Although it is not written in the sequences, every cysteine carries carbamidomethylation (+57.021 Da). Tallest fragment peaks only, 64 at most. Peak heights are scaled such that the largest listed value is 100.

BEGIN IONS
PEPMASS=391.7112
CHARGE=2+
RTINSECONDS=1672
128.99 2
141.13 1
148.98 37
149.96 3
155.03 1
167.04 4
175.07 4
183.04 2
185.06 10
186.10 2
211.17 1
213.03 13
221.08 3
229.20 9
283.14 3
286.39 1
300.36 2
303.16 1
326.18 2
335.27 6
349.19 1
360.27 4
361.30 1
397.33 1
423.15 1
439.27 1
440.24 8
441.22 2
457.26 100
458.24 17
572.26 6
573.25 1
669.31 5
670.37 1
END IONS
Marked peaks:
- y1, 175.07
- y3, 360.27
- y4, 457.26
- y4++, 229.20
- y5, 572.26
- y6, 669.31
- y6++, 335.27
- y4-NH3, 440.24
- a2, 183.04
- y3 13C, 361.30
- y4-NH3 13C, 441.22
- y4 13C, 458.24
- y5 13C, 573.25
- y6 13C, 670.37
First choice: LPDPGQR
Estimated confidence: 99%
Next best: none in contention
Mods: none | Mass error: -0.5 ppm | Bonds covered: 5 of 6 | Order taken from the database: G5-Q6

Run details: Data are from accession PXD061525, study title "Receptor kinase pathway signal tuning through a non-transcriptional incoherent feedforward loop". The sample comes from Arabidopsis thaliana. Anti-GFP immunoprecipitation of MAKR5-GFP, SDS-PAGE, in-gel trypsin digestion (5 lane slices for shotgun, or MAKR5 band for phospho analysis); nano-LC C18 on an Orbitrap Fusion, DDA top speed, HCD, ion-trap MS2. Cleaved with trypsin. Recorded on Orbitrap Fusion. Expect fragment mass errors of up to 0.5 m/z.